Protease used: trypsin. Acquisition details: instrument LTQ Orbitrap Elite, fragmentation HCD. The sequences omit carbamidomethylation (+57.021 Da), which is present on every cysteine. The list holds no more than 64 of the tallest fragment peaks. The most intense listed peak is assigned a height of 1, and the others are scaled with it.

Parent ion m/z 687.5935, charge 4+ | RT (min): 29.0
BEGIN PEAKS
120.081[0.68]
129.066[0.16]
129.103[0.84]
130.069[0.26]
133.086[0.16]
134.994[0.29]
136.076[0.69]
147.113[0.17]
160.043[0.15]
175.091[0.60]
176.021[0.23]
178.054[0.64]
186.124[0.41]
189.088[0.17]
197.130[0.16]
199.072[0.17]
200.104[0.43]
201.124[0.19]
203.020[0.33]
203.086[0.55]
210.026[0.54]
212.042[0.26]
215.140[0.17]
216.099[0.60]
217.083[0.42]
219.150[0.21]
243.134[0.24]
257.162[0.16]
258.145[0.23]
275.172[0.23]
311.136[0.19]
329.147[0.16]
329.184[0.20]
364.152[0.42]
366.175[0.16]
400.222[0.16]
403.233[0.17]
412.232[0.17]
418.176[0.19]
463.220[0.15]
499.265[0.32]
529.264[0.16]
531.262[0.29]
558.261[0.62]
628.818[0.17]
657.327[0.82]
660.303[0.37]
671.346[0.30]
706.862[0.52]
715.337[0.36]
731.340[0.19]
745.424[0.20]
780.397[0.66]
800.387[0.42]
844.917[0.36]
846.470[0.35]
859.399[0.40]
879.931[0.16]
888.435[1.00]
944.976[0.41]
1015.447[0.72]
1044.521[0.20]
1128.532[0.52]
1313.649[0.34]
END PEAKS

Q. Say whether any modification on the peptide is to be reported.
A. No modification to report.

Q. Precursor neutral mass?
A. The m/z less the proton mass (1.00728), all multiplied by 4, is 2746.345 Da.

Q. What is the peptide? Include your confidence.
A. MASQLEAQISEFVGKLGNESESHQK
Reliability: 99%

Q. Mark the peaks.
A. 120.08 imm. F, 129.10 y1-18, 147.11 y1, 175.09 a2, 186.12 int(GK), 189.09 int(SE-28), 199.07 int(SE-18), 200.10 int(AQ), 201.12 int(IS), 203.09 b2, 215.14 int(LE-28), 216.10 int(SQ), 217.08 int(SE), 243.13 int(LE), 257.16 y2-18, 258.15 y2-17, 275.17 y2, 311.14 int(EAQ-18), 329.15 int(EAQ), 329.18 int(SQL), 364.15 int(SEF), 400.22 int(ASQL), 412.23 y3, 418.18 b4, 463.22 int(SEFV), 499.27 y4, 531.26 b5, 628.82 y11^2, 657.33 y12^2, 660.30 b6, 706.86 y13^2, 715.34 y6, 731.34 b7, 780.40 y14^2, 844.92 y15^2, 859.40 b8, 888.44 y16^2, 944.98 y17^2, 1015.45 y9, 1044.52 y19^2, 1128.53 y10, 1313.65 y12

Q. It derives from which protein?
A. Coiled-coil domain containing 170 (Ccdc170, D3YXL0), residues 368 to 392.

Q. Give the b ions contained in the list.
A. b2, b4, b5, b6, b7 and b8.

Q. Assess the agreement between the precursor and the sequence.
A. Since the calculated m/z is 687.5881, the error works out to +7.9 ppm.

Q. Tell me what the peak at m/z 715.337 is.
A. Ion y6 is the peak at m/z 715.337: the last 6 residues (SESHQK), charge 1+.